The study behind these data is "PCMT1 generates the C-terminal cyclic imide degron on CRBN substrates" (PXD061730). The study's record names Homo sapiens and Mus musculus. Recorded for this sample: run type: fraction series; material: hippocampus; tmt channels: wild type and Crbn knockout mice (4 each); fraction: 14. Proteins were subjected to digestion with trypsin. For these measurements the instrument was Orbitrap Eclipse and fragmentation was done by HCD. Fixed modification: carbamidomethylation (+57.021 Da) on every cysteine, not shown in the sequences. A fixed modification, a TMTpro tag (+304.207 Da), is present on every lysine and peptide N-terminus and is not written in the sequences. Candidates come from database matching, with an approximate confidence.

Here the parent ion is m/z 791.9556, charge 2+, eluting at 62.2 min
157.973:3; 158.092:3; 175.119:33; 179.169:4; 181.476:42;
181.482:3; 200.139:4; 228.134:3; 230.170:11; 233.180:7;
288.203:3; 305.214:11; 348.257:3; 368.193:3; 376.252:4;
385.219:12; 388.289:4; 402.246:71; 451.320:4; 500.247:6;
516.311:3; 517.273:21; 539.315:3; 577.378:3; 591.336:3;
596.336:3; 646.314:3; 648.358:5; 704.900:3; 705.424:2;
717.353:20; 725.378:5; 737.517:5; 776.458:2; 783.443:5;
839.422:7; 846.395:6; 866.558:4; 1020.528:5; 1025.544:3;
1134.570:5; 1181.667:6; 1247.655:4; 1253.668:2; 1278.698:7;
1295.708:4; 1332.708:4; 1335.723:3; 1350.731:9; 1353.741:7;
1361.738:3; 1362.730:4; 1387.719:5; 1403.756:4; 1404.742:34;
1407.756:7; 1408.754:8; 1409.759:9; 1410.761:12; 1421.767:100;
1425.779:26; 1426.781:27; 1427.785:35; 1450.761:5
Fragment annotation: 175.12 is y(1) | 288.20 is y(2) | 402.25 is y(3) | 517.27 is y(4) | 646.31 is y(5) | 717.35 is y(6) | 846.40 is y(7) | 737.52 is b(1) | 866.56 is b(2) | 1181.67 is b(5) | 591.34 is b(5)^2 | 1295.71 is b(6) | 648.36 is b(6)^2 | 704.90 is b(7)^2 | 158.09 is y(1)-17 | 385.22 is y(3)-17 | 500.25 is y(4)-17 | 783.44 is prec-17^2 | 305.21 is tag ion
Possible sequences:
* KEAEDNLR - 0.50
* KEAEDNIR - 0.50